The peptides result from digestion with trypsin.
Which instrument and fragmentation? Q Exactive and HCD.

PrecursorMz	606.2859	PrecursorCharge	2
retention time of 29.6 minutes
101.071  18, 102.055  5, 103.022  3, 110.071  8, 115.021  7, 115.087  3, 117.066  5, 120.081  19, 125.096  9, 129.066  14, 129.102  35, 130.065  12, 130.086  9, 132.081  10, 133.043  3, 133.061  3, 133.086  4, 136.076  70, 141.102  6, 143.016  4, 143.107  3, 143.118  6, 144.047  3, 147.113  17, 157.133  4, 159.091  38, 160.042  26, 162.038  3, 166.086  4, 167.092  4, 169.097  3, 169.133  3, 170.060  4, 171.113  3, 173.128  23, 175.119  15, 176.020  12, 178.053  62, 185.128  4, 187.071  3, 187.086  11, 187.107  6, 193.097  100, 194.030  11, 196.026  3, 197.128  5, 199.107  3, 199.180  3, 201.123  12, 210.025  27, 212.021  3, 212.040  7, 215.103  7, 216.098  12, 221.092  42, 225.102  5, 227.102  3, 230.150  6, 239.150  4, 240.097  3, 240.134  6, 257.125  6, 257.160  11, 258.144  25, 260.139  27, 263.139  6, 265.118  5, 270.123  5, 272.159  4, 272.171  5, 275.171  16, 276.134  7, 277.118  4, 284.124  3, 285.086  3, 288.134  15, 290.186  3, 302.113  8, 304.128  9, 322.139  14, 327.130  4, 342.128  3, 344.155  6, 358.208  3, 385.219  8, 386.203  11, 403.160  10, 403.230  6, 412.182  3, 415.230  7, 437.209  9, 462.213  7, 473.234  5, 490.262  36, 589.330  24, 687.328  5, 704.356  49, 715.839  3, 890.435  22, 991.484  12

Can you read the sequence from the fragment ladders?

The 2+ precursor ion, m/z 606.2859, has neutral mass 1210.557 Da.

y series read C-terminus first; origin at water plus a proton (19.018):
y1 147.113: +128.095 = K
y2 275.171: +128.058 = Q
y3 403.230: +128.059 = Q
y4 490.262: +87.032 = S
y5 589.330: +99.068 = V
y6 704.356: +115.026 = D
y7 890.435: +186.079 = W
y8 991.484: +101.049 = T
Interval from the last y ion to the full peptide (MH+): 220.08 = possibly G + Y

b-ion series, N-terminus onward, starting at 1.007 (a proton):
b2 221.092: +220.085 = possibly G + Y
b3 322.139: +101.047 = T

Together the steps give [220.085]TWDVSQQK, with each open stretch written as its mass.

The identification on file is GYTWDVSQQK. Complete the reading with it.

220.085 = GY (calculated 220.085)
Calculated mass 1210.562 Da; observed 1210.557 Da.

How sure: very strong
Interpreted peaks: {"147.11": "y1 +K", "275.17": "y2 +Q", "403.23": "y3 +Q", "490.26": "y4 +S", "589.33": "y5 +V", "704.36": "y6 +D", "890.44": "y7 +W", "991.48": "y8 +T", "221.09": "b2 +GY", "322.14": "b3 +T", "129.10": "y1-H2O", "130.09": "y1-NH3", "257.16": "y2-H2O", "258.14": "y2-NH3", "385.22": "y3-H2O", "386.20": "y3-NH3", "473.23": "y4-NH3", "687.33": "y6-NH3", "437.21": "y7-NH3++", "304.13": "b3-H2O", "193.10": "a2", "169.10": "internal-VS-H2O", "187.11": "internal-VS", "215.10": "internal-DV", "216.10": "internal-SQ", "257.13": "internal-QQ", "260.14": "internal-TW-CO", "265.12": "internal-YT", "270.12": "internal-TW-H2O", "288.13": "internal-TW", "302.11": "internal-WD", "344.16": "internal-SQQ", "403.16": "internal-TWD", "101.07": "Q immonium", "136.08": "Y immonium", "159.09": "W immonium"}